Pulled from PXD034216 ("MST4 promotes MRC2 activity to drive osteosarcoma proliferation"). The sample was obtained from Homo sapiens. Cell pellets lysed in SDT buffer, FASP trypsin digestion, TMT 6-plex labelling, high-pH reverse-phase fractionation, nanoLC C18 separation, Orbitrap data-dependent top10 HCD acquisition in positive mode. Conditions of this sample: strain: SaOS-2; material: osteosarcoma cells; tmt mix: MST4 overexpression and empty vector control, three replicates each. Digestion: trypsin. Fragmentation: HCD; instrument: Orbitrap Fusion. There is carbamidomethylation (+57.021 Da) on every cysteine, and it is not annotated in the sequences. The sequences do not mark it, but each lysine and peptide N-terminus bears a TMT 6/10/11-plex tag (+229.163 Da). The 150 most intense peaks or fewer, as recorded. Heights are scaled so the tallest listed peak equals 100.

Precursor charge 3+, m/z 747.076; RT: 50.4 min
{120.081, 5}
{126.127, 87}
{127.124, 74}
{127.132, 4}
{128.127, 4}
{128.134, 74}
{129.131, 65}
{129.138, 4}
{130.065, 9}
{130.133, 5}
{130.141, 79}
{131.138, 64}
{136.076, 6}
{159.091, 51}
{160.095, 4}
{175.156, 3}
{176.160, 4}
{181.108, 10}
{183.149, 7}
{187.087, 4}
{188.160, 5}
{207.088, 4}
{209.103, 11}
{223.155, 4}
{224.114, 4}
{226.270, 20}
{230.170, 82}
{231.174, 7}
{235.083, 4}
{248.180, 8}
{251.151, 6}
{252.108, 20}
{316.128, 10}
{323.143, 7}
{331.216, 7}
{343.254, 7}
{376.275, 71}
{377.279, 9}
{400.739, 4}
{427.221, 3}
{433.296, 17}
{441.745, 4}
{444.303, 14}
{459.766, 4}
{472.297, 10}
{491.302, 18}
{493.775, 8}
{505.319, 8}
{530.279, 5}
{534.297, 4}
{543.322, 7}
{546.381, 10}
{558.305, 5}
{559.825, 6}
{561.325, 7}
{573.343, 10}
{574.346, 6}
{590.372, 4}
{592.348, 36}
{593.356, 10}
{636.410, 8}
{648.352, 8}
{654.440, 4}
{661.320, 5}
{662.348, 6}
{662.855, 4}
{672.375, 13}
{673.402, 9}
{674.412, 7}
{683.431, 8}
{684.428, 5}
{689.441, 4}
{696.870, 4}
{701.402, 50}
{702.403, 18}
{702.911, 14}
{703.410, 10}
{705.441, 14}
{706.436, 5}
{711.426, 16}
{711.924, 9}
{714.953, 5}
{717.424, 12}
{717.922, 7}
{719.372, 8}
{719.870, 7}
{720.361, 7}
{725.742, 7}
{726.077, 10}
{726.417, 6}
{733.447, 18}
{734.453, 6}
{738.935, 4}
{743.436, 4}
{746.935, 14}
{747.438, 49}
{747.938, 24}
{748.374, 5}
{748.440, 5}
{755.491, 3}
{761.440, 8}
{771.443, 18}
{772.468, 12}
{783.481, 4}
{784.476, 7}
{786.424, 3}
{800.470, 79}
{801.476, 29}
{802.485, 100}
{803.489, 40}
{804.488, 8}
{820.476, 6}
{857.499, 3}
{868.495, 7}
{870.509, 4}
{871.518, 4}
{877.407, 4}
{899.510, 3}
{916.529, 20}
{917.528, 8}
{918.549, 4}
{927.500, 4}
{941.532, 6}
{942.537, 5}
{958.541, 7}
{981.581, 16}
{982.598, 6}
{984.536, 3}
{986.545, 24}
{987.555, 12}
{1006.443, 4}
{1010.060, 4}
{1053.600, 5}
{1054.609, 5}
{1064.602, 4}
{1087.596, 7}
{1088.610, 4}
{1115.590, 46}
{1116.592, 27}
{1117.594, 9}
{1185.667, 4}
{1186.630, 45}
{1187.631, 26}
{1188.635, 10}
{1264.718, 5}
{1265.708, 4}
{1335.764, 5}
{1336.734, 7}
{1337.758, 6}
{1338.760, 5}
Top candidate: LETQVWEAHNPLTDK
Certainty: almost certain
Intensity explained: 68%
Bonds covered: 13 of 14
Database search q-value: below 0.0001
From protein: Metastasis-associated protein MTA1 (MTA1, Q13330)
Species: Homo sapiens
Measured neutral mass: 2238.206 Da
Stretches of unproven order: P11-L12
Assignments: 126.127 (tag reporter), 127.124 (tag reporter), 127.132 (tag reporter), 128.127 (tag reporter), 128.134 (tag reporter), 129.131 (tag reporter), 129.138 (tag reporter), 130.133 (tag reporter), 130.141 (tag reporter), 131.138 (tag reporter), 159.091 (imm W), 160.095 (imm W isotope), 181.108 (int. AH-CO), 209.103 (int. AH), 224.114 (int. HN-CO), 230.170 (tag ion), 231.174 (tag ion isotope), 252.108 (int. HN), 316.128 (int. WE), 323.143 (int. AHN), 343.254 (b1), 376.275 (y1), 377.279 (y1 isotope), 427.221 (int. PLTD), 444.303 (a2), 472.297 (b2), 491.302 (y2), 573.343 (b3), 574.346 (b3 isotope), 592.348 (y3), 593.356 (y3 isotope), 662.348 (b9²⁺), 662.855 (b9²⁺ isotope), 701.402 (b4), 702.403 (b4 isotope), 703.410 (b4 2nd isotope), 719.372 (b10²⁺), 719.870 (b10²⁺ isotope), 784.476 (y5-H2O), 800.470 (b5), 801.476 (b5 isotope), 802.485 (y5), 803.489 (y5 isotope), 804.488 (y5 2nd isotope), 899.510 (y6-NH3), 916.529 (y6), 917.528 (y6 isotope), 986.545 (b6), 987.555 (b6 isotope), 1087.596 (a7), 1115.590 (b7), 1116.592 (b7 isotope), 1117.594 (b7 2nd isotope), 1186.630 (b8), 1187.631 (b8 isotope), 1188.635 (b8 2nd isotope)